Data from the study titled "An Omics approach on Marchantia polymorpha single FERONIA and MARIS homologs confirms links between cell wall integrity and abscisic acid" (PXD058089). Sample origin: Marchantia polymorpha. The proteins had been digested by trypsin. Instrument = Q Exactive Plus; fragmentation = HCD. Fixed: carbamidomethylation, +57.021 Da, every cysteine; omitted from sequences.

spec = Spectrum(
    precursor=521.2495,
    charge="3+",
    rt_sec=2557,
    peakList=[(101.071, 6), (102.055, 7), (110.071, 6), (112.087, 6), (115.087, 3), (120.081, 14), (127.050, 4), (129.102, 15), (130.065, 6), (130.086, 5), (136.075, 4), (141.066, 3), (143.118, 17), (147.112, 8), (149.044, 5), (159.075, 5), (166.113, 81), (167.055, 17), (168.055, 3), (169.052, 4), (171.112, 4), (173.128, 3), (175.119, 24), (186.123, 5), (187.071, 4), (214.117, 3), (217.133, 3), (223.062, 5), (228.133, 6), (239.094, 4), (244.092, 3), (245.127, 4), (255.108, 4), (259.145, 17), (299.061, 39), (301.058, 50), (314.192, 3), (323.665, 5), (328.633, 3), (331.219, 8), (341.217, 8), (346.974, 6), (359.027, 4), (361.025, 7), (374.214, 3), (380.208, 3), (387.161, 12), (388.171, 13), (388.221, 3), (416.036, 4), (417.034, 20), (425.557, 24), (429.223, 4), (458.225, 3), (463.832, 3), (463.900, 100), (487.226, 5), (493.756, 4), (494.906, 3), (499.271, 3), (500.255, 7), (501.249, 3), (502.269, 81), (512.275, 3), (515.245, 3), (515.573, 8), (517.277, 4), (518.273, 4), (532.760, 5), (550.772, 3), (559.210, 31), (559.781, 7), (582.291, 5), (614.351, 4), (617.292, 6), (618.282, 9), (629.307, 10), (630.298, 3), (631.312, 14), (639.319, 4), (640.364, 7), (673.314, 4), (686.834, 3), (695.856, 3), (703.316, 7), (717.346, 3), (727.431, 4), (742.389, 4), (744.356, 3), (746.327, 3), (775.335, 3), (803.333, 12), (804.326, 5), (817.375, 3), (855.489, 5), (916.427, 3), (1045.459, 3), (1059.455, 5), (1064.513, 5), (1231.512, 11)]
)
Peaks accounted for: 102.055 = E immonium | 112.087 = R-NH3 immonium | 120.081 = F immonium | 166.113 = y2^2+ | 175.119 = y1 | 259.145 = y4^2+ | 314.192 = y2-NH3 | 323.665 = y5^2+ | 328.633 = b6^2+ | 331.219 = y2 | 380.208 = y6^2+ | 387.161 = int(DDR) | 425.557 = y10^3+ | 429.223 = y3-NH3 | 463.900 = y11^3+ | 493.756 = y8-NH3^2+ | 499.271 = y4-H2O | 500.255 = y4-NH3 | 502.269 = y8^2+ | 515.245 = precursor-H2O^3+ | 515.573 = precursor-NH3^3+ | 517.277 = y4 | 550.772 = y9-H2O^2+ | 559.210 = b5 | 559.781 = y9^2+ | 629.307 = y5-NH3 | 673.314 = int(PFLEAD) | 686.834 = y11-NH3^2+ | 742.389 = y6-NH3 | 744.356 = y12-NH3^2+ | 775.335 = a7 | 803.333 = b7 | 916.427 = b8 | 1045.459 = b9 | 1231.512 = b11
Putative peptide: GDDRDPFLEADRR
Confidence in the match: 0.98
Could also be: nothing close
Modified residues: none; Formula: C64H100N22O24; Bond coverage: 10 of 12; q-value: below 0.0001; Neutral mass: 1560.727 Da